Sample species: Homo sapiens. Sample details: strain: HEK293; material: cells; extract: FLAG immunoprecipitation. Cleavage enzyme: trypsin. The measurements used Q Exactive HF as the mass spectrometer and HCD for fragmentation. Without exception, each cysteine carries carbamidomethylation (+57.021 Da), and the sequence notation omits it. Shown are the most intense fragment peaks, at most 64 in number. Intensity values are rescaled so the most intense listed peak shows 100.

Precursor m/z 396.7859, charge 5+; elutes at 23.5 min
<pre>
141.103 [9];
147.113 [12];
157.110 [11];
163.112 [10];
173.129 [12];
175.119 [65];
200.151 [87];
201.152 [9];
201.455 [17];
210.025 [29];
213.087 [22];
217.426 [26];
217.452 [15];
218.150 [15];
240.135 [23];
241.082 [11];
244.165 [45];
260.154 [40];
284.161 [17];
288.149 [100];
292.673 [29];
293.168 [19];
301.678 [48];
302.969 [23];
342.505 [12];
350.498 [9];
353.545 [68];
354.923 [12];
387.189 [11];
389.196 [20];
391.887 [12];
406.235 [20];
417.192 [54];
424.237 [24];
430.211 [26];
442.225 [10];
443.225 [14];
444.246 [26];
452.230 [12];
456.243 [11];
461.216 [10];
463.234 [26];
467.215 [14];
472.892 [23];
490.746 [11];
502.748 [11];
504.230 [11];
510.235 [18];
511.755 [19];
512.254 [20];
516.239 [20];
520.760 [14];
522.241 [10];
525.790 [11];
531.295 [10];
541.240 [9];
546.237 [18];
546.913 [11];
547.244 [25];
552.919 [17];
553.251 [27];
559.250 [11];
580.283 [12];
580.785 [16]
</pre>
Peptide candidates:
* RMEEEQHHWDDRRR (prob. 0.99)
Elemental formula: C80H122N32O26S
Mass error: +0.1 ppm
Share of listed intensity explained: 41%
Protein's organism: Homo sapiens
Order taken from the database: R1-M2, E5-H7, W9-D10
Peak labels:
157.110,y(1)-H2O
163.112,y(3)+++
175.119,y(1)
201.455,y(4)+++
244.165,y(3)++
260.154,a(2)
288.149,b(2)
292.673,y(4)-H2O++
293.168,y(4)-NH3++
301.678,y(4)++
389.196,a(3)
417.192,b(3)
443.225,y(6)-H2O++
452.230,y(6)++
511.755,y(7)-H2O++
512.254,y(7)-NH3++
520.760,y(7)++
546.237,b(4)
580.283,y(8)-H2O++
580.785,y(8)-H2O++ 13C